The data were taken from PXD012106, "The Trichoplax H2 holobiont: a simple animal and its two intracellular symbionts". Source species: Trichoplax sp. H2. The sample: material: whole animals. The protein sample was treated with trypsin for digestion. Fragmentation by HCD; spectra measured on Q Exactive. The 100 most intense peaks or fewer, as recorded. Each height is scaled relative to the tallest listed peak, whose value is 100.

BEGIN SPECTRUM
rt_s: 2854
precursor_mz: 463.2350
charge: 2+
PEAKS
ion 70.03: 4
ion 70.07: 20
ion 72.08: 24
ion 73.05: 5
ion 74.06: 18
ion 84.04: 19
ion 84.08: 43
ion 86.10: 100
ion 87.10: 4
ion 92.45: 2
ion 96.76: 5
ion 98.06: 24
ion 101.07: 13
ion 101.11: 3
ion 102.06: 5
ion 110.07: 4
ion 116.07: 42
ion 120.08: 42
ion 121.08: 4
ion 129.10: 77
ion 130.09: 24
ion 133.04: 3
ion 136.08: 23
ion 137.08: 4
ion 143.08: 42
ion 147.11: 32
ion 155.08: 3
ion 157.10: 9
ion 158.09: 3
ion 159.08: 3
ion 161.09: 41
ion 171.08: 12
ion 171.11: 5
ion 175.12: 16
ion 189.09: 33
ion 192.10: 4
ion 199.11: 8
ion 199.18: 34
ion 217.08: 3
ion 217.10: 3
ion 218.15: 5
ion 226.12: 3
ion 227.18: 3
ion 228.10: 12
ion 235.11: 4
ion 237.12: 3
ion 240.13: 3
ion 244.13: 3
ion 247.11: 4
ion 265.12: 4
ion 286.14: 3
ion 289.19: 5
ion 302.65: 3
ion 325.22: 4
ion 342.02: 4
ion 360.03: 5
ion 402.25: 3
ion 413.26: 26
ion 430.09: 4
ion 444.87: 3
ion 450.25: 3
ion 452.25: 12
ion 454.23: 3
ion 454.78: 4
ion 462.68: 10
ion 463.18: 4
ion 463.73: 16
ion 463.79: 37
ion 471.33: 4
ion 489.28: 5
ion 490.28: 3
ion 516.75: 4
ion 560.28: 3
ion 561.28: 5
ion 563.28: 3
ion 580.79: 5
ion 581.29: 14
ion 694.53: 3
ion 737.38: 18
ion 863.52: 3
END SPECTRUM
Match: STGVEYAAK
Assignment confidence: 99%
Mods: none; Molecular formula: C40H64N10O15; Calculated mass: 924.4553 Da; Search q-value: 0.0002; From protein: Protein kinase domain-containing protein (TRIADDRAFT_22731, B3RRX2); Measured neutral mass: 924.455 Da; Order taken from the database: S1-T2, G3-V4
Peak annotations: 72.08 -> Imm-V | 74.06 -> Imm-T | 84.04 -> Imm-E-18 | 84.08 -> Imm-K-17 | 101.11 -> Imm-K | 102.06 -> Imm-E | 129.10 -> y1-18 | 130.09 -> y1-17 | 136.08 -> Imm-Y | 137.08 -> Imm-Y+i | 147.11 -> y1 | 161.09 -> a2 | 171.08 -> b2-18 | 189.09 -> b2 | 218.15 -> y2 | 228.10 -> b3-18 | 286.14 -> GVE internal | 289.19 -> y3 | 452.25 -> y4 | 454.23 -> prec-18^2 | 563.28 -> y5-18 | 581.29 -> y5 | 737.38 -> y7